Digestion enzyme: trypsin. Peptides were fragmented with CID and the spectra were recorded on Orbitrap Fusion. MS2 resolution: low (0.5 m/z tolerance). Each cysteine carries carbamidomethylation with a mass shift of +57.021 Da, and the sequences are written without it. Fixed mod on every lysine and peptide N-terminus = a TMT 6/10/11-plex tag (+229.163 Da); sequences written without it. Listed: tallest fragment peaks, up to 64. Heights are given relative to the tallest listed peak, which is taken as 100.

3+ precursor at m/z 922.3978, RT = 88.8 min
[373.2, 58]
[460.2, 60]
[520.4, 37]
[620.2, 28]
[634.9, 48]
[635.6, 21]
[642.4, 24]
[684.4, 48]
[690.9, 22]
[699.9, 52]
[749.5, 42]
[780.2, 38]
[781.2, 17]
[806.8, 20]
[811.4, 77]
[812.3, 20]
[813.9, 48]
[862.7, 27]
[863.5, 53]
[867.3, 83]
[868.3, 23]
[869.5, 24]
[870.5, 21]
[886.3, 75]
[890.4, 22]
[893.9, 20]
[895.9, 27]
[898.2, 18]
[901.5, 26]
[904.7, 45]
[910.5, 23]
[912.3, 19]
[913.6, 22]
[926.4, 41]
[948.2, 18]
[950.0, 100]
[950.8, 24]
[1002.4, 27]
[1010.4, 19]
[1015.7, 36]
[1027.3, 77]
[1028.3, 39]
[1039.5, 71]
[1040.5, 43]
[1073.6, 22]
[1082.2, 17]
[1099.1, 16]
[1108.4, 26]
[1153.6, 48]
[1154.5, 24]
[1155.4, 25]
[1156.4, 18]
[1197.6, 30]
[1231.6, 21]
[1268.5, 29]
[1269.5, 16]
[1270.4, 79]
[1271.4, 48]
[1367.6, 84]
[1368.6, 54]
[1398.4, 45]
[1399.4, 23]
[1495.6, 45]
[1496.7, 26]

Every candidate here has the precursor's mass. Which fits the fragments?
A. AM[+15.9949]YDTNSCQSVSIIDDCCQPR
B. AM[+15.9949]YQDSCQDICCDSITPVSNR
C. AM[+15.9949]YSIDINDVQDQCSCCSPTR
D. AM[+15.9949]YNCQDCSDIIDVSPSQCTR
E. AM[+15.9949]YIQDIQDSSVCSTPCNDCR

Option C. Count the b and y ions that match: 3 for A, 0 for B, 21 for C, 0 for D and 2 for E.

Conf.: 0.99
Peak assignments: [(373.2, "y3"), (460.2, "y4"), (620.2, "y5"), (635.6, "y10^2"), (684.4, "b10^2"), (690.9, "y11-H2O^2"), (699.9, "y11^2"), (749.5, "y12^2"), (780.2, "y6"), (781.2, "y6+i"), (806.8, "y13^2"), (811.4, "b5"), (812.3, "b5+i"), (867.3, "y7"), (868.3, "y7+i"), (926.4, "b6"), (950.0, "b14^2"), (1027.3, "y8"), (1028.3, "y8+i"), (1039.5, "b7"), (1040.5, "b7+i"), (1073.6, "b16^2"), (1153.6, "b17^2 or b8"), (1155.4, "y9"), (1156.4, "y9+i"), (1268.5, "b9"), (1269.5, "b9+i"), (1270.4, "y10"), (1271.4, "y10+i"), (1367.6, "b10"), (1368.6, "b10+i"), (1398.4, "y11"), (1399.4, "y11+i"), (1495.6, "b11"), (1496.7, "b11+i")]